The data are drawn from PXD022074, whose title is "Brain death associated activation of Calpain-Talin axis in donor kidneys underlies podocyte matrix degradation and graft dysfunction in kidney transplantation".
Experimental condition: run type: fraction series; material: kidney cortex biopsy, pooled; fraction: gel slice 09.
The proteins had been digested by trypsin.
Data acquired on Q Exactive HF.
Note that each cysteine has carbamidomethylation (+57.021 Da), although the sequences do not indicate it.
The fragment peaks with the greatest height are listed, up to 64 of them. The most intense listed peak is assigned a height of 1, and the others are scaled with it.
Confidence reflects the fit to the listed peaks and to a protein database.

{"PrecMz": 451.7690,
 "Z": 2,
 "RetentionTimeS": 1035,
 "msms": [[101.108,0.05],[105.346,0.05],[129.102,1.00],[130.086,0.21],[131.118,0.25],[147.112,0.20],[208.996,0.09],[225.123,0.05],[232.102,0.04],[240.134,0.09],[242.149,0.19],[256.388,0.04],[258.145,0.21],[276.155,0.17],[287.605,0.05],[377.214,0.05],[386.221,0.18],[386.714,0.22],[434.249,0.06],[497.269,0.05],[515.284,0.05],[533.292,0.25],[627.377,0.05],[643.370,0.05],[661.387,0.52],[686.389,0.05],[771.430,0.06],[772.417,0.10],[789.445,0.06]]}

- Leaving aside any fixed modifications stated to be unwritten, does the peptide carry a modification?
  None to report.

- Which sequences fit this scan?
  IQKKEEK [almost certain]

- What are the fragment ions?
  101.11 [K immonium], 129.10 [y1-H2O], 130.09 [y1-NH3], 147.11 [y1], 225.12 [b2-NH3], 242.15 [b2], 258.15 [y2-H2O], 276.16 [y2], 386.22 [y6-H2O^2], 386.71 [y6-NH3^2], 515.28 [y4-H2O], 533.29 [y4], 627.38 [b5], 643.37 [y5-H2O], 661.39 [y5], 771.43 [y6-H2O], 772.42 [y6-NH3], 789.45 [y6]